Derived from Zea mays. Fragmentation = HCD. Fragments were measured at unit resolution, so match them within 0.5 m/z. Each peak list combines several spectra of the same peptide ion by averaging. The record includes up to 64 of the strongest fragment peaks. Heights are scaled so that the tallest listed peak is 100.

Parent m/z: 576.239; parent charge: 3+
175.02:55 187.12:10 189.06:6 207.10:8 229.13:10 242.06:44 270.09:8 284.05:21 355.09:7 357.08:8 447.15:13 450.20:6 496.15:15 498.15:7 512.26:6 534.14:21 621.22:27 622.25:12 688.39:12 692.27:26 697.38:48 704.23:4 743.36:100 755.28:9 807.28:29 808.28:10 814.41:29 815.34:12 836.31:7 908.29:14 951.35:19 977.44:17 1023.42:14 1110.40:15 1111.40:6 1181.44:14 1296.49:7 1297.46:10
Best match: M[Oxidation]WPDASDTDASSHYK (prob. 0.90) / MW[Oxidation]PDASDTDASSHYK (prob. 0.10)
Modified residues: oxidation on M1
Chemical formula: C73H103N19O28S
Calculated monoisotopic mass: 1725.6941 Da
Matched intensity: 42%
Bonds covered: 11 of 14
Residues whose order the peaks leave open: M1-W2, H13-K15
Labelled peaks for the leading candidate:
- 697.38: y13++
- 807.28: y7
- 621.22: y5
- 692.27: y6
- 534.14: y4
- 1110.40: y10
- 908.29: y8
- 1023.42: y9
- 1181.44: y11
- 447.15: y3
- 688.39: y13-H2O++
- 622.25: y5 M+1
- 808.28: y7 M+1
- 270.09: y7+++
- 1296.49: y12
- 1111.40: y10 M+1
- 512.26: y9++
- 704.23: b6